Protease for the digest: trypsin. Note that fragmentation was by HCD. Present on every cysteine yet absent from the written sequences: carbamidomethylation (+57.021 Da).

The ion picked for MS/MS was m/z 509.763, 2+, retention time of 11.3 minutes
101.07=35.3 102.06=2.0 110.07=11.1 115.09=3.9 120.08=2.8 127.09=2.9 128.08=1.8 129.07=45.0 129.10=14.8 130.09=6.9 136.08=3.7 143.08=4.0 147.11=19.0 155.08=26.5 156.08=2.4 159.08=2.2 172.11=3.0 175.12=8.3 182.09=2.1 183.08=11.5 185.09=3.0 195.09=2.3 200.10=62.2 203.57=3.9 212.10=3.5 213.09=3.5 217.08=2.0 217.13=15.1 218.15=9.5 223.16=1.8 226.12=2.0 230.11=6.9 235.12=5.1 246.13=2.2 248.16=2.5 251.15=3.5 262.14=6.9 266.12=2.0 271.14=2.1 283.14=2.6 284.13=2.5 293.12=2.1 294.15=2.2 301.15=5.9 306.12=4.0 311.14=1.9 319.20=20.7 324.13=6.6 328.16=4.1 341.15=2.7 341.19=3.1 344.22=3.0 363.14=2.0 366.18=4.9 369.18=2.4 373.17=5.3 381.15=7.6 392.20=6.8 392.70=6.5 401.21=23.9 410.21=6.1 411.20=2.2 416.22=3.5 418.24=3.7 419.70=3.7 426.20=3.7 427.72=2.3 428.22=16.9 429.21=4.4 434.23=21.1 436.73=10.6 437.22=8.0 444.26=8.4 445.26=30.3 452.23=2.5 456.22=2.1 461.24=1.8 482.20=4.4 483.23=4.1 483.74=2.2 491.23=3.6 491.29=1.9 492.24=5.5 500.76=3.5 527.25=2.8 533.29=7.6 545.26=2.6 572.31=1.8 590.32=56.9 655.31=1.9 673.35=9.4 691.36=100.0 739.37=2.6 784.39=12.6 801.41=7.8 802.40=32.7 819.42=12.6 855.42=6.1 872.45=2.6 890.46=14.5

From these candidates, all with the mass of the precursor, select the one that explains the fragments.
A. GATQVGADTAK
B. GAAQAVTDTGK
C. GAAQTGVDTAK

Selected: C, GAAQTGVDTAK.

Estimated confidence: very strong
Ion assignments: y1 = 147.11, y2 = 218.15, y3 = 319.20, y4 = 434.23, y5 = 533.29, y6 = 590.32, y7 = 691.36, y8 = 819.42, y8++ = 410.21, y9 = 890.46, b2 = 129.07, b3 = 200.10, b4 = 328.16, b5 = 429.21, y1-H2O = 129.10, y1-NH3 = 130.09, y4-H2O = 416.22, y6-H2O = 572.31, y7-H2O = 673.35, y8-H2O = 801.41, y8-NH3 = 802.40, y8-H2O++ = 401.21, y9-H2O = 872.45, y9-H2O++ = 436.73, y9-NH3++ = 437.22, b3-H2O = 182.09, b4-NH3 = 311.14, b5-H2O = 411.20, a2 = 101.07, a3 = 172.11, precursor-H2O++ = 500.76, AA-CO internal = 115.09, AA internal = 143.08, TG internal = 159.08, QT-H2O internal = 212.10, DT internal = 217.08, QT internal = 230.11, AAQ internal = 271.14, AQT-H2O internal = 283.14, AQT internal = 301.15, TGVD internal = 373.17